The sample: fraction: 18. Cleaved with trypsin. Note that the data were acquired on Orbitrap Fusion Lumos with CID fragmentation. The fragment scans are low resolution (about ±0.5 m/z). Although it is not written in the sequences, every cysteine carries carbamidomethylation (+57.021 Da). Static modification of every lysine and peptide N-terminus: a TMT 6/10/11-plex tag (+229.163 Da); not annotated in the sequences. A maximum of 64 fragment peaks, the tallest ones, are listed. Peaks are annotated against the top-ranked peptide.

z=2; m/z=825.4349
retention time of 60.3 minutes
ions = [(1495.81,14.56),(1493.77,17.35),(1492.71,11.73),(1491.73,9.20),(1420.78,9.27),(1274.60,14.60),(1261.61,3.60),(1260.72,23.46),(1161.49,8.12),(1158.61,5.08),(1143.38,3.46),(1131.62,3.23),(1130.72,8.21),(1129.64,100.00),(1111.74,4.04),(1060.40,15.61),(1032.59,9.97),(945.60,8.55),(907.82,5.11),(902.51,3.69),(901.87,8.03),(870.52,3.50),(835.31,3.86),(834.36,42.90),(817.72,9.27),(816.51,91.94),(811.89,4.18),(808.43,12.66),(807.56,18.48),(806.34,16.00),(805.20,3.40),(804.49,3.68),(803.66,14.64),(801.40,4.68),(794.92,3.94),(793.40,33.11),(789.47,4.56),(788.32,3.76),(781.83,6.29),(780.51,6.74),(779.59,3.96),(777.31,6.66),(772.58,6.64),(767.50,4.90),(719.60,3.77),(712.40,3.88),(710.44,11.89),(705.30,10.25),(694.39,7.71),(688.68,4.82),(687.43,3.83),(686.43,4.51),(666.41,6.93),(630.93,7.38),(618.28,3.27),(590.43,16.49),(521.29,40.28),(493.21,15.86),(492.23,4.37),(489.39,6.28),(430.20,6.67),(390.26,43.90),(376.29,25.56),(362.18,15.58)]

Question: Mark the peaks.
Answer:
376.29	y1
489.39	y2
590.43	y3
719.60	y4
945.60	y6
1032.59	y7
1129.64	y8
1260.72	y9
630.93	y9^2+
390.26	b1
521.29	b2
618.28	b3
705.30	b4
834.36	b5
1060.40	b7
1161.49	b8
1274.60	b9
1111.74	y8-H2O
362.18	a1
493.21	a2
806.34	a5
835.31	b5 M+1
1130.72	y8 M+1
1261.61	y9 M+1

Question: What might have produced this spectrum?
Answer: {"CMPSEPETIK": "99%"}

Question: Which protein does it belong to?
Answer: Probable helicase senataxin (SETX, Q7Z333), residues 1416 to 1425.

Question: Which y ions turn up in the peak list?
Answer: y1, y2, y3, y4, y6, y7, y8 and y9.